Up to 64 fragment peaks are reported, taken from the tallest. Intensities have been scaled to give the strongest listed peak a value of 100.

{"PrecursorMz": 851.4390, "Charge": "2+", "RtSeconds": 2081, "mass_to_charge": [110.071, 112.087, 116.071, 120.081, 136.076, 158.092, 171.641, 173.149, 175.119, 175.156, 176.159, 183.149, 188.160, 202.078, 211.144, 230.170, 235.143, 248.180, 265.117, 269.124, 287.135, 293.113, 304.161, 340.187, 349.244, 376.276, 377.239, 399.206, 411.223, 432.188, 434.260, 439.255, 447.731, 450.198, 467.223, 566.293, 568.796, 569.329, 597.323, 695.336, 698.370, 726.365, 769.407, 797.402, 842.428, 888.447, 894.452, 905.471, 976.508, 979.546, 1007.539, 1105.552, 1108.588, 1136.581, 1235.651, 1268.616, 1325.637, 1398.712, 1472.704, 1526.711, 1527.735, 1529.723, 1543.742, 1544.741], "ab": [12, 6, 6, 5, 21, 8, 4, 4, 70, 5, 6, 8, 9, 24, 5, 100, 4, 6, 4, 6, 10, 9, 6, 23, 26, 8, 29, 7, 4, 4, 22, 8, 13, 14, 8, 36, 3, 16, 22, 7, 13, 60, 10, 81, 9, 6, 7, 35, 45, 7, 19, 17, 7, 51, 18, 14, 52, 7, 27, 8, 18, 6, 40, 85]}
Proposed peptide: (tmt)-FGYEAPIEVYER [99%]
Modifications: a TMT 6/10/11-plex tag on the N-terminus
Molecular formula: C77[13C]4H117N16[15N]O23
Calculated monoisotopic mass: 1700.8613 Da
Precursor mass error: +1.3 ppm
Backbone bonds with an ion: 11 of 11
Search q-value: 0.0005
Measured neutral mass: 1700.863 Da
Stretches of unproven order: none
Annotated peaks: 112.087 is imm R-NH3 | 120.081 is imm F | 136.076 is imm Y | 158.092 is y1-NH3+ | 175.119 is y1+ | 183.149 is int PI-CO | 211.144 is int PI | 230.170 is tag ion | 265.117 is int YE-CO | 287.135 is y2-NH3+ | 293.113 is int YE | 304.161 is y2+ | 340.187 is int PIE | 349.244 is a1+ | 377.239 is b1+ | 411.223 is int EAPI | 434.260 is b2+ | 439.255 is int PIEV | 450.198 is y3-NH3+ | 467.223 is y3+ | 566.293 is y4+ | 569.329 is a3+ | 597.323 is b3+ | 695.336 is y5+ | 698.370 is a4+ | 726.365 is b4+ | 769.407 is a5+ | 797.402 is b5+ | 842.428 is precursor-H2O++ | 888.447 is y7-NH3+ | 894.452 is b6+ | 905.471 is y7+ | 976.508 is y8+ | 979.546 is a7+ | 1007.539 is b7+ | 1105.552 is y9+ | 1108.588 is a8+ | 1136.581 is b8+ | 1235.651 is b9+ | 1268.616 is y10+ | 1325.637 is y11+ | 1398.712 is b10+

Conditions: The sample analysed here came from Chryseobacterium sp. P567. Sample conditions: strain: WX1; material: cells; time: 24 h; medium: doxycycline degradation medium. Proteolytic enzyme: trypsin. Recorded with HCD fragmentation (instrument: Orbitrap Exploris 480).